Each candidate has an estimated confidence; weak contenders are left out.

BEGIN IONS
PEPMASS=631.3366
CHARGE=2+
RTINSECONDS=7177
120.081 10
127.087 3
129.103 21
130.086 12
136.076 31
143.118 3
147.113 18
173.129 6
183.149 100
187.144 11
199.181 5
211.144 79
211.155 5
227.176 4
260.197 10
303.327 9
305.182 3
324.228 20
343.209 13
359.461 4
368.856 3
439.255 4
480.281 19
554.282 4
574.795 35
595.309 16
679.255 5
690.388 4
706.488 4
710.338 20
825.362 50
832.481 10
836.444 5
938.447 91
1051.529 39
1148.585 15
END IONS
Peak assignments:
129.103 y1-H2O
130.086 y1-NH3
136.076 Imm-Y
147.113 y1
183.149 a2
199.181 internal-II-CO
211.144 b2
227.176 internal-II
260.197 y2
324.228 b3
439.255 internal-PIID
480.281 y4
554.282 internal-PIIDD
574.795 y10 2+
595.309 y5
710.338 y6
825.362 y7
938.447 y8
1051.529 y9
1148.585 y10
Top hit: LPIIDDN(deam)GYLK - 0.99
PTMs: deamidation on N7
Monoisotopic mass: 1260.6602 Da
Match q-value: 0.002
Measured neutral mass: 1260.659 Da
Order not fixed by the main ion series: G8-Y9

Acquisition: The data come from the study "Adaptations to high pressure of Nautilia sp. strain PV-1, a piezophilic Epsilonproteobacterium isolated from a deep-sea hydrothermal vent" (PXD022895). The sample under study is from Nautilia sp. PV-1. Sample details: strain: PV-1; material: cells; genome: NZ_CP026530. Protein digestion was performed with trypsin. For these measurements the instrument was Q Exactive HF.